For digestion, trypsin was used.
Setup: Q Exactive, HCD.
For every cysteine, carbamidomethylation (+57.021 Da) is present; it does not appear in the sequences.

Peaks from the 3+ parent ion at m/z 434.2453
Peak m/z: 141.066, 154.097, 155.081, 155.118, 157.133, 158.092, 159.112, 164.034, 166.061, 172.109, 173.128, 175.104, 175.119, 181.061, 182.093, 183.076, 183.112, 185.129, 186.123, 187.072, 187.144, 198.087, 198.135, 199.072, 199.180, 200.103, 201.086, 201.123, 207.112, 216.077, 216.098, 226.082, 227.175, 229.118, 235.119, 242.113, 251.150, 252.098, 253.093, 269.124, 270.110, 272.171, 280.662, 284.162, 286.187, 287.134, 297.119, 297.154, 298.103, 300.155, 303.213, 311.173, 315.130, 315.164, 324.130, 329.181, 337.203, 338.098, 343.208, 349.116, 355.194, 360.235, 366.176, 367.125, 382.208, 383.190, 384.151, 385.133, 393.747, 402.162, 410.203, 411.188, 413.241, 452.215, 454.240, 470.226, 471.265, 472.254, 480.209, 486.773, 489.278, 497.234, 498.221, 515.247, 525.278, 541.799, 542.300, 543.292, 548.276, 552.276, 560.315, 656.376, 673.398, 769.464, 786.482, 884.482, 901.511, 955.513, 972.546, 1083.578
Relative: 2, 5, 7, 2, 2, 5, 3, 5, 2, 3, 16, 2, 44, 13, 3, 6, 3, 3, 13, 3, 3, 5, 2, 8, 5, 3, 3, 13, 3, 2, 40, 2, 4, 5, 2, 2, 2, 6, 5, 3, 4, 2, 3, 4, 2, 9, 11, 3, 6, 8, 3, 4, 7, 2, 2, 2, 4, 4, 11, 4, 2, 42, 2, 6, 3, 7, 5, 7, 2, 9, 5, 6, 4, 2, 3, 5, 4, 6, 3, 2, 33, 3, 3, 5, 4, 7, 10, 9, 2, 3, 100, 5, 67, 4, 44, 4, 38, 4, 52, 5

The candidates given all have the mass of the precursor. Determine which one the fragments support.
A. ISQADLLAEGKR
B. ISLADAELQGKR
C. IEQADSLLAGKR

ISQADLLAEGKR, option A.

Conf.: 0.99
Peak annotations:
m/z 560.315: y5+
m/z 673.398: y6+
m/z 972.546: y9+
m/z 786.482: y7+
m/z 175.119: y1+
m/z 360.235: y3+
m/z 216.098: int SQ
m/z 901.511: y8+
m/z 489.278: y4+
m/z 173.128: a2+
m/z 186.123: int GK
m/z 201.123: b2+
m/z 343.208: y3-NH3+
m/z 542.300: y5-H2O+
m/z 543.292: y5-NH3+
m/z 402.162: int SQAD
m/z 287.134: int SQA
m/z 300.155: int ADL
m/z 383.190: b4-NH3+
m/z 541.799: y10-H2O++
m/z 315.130: int QAD
m/z 472.254: y4-NH3+
m/z 183.076: int AE-H2O
m/z 229.118: int DL
m/z 198.087: int SQ-H2O
m/z 199.180: int LL-CO
m/z 515.247: b5+
m/z 158.092: y1-NH3+
m/z 1083.578: y10-NH3+
m/z 656.376: y6-NH3+
m/z 955.513: y9-NH3+
m/z 471.265: y4-H2O+
m/z 769.464: y7-NH3+
m/z 311.173: b3-H2O+
m/z 884.482: y8-NH3+
m/z 337.203: y6++
m/z 227.175: int LL
m/z 413.241: int ADLL
m/z 280.662: y5++
m/z 172.109: y3-NH3++
m/z 498.221: b5-NH3+
m/z 497.234: b5-H2O+
m/z 183.112: b2-H2O+
m/z 200.103: int QA
m/z 303.213: y2+
m/z 382.208: b4-H2O+
m/z 297.154: int EGK-H2O
m/z 185.129: int LA
m/z 201.086: int AE
m/z 269.124: int SQA-H2O
m/z 187.072: int AD
m/z 329.181: b3+
m/z 486.773: y9++
m/z 393.747: y7++
m/z 157.133: int LA-CO
m/z 315.164: int EGK
m/z 286.187: y2-NH3+